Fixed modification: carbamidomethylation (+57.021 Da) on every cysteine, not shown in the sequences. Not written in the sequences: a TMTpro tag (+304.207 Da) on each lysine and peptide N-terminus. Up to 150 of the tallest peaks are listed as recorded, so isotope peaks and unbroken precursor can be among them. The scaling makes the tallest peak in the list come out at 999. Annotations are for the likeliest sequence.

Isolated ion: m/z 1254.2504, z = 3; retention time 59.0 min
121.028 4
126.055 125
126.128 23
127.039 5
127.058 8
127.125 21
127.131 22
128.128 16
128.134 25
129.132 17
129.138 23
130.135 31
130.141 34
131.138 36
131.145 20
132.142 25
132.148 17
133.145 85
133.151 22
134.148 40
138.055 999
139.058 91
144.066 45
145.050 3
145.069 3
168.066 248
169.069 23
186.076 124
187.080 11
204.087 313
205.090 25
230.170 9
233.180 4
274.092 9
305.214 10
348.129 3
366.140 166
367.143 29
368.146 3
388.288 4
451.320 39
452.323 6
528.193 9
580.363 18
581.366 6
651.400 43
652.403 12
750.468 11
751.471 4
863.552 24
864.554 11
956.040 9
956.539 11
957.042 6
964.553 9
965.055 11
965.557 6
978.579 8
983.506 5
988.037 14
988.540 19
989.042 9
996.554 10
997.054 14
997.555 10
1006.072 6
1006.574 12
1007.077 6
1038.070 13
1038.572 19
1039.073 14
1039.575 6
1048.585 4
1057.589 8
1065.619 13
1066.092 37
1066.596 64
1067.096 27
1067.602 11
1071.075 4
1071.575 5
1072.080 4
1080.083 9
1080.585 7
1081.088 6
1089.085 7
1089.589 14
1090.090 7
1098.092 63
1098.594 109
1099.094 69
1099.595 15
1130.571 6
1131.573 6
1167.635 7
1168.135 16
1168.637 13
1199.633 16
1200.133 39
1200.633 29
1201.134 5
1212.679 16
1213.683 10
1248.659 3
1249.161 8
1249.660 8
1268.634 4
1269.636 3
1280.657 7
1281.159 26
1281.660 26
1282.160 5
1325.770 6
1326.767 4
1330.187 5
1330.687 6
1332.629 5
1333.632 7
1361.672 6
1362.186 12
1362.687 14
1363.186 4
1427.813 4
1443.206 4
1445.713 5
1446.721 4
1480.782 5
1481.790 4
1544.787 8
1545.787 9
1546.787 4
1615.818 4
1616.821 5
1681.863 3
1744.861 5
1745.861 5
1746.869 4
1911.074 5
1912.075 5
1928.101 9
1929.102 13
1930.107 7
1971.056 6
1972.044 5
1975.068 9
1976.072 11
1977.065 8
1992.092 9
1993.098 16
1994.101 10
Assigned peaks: 451.320 -> y1, 580.363 -> y2, 651.400 -> y3, 750.468 -> y4, 863.552 -> y5, 1065.619 -> y7, 1212.679 -> y8, 138.055 -> HexNAc fragment oxonium, 144.066 -> HexNAc fragment oxonium, 168.066 -> HexNAc-2H2O oxonium, 186.076 -> HexNAc-H2O oxonium, 204.087 -> HexNAc oxonium, 366.140 -> HexHexNAc oxonium, 996.554 -> Y0(2+), 1098.092 -> Y1(2+), 1199.633 -> Y2(2+), 305.214 -> cleaved tag, 126.128 -> reporter, 127.125 -> reporter, 127.131 -> reporter, 128.128 -> reporter, 128.134 -> reporter, 129.132 -> reporter, 129.138 -> reporter, 130.135 -> reporter, 130.141 -> reporter, 131.138 -> reporter, 131.145 -> reporter, 132.142 -> reporter, 132.148 -> reporter, 133.145 -> reporter, 133.151 -> reporter, 134.148 -> reporter, 139.058 -> HexNAc fragment oxonium isotope, 145.069 -> HexNAc fragment oxonium isotope, 169.069 -> HexNAc-2H2O oxonium isotope, 187.080 -> HexNAc-H2O oxonium isotope, 205.090 -> HexNAc oxonium isotope, 367.143 -> HexHexNAc oxonium isotope, 368.146 -> HexHexNAc oxonium 2nd isotope, 452.323 -> y1 isotope, 581.366 -> y2 isotope, 652.403 -> y3 isotope, 751.471 -> y4 isotope, 864.554 -> y5 isotope, 997.054 -> Y0(2+) isotope, 997.555 -> Y0(2+) 2nd isotope, 1098.594 -> Y1(2+) isotope, 1099.094 -> Y1(2+) 2nd isotope, 1099.595 -> Y1(2+) 3rd isotope, 1200.133 -> Y2(2+) isotope, 1200.633 -> Y2(2+) 2nd isotope, 1201.134 -> Y2(2+) 3rd isotope, 1213.683 -> y8 isotope
Sequences that fit:
1. NM(ox)TLFSDLVAEK with an N-glycan of about 1769 Da, composition not settled [0.90]
Neutral mass: 3759.729 Da

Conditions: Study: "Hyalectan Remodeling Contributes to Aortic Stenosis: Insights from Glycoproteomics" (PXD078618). Biological source: Homo sapiens. The protease here was trypsin. MS/MS on Orbitrap Ascend, fragmentation by HCD.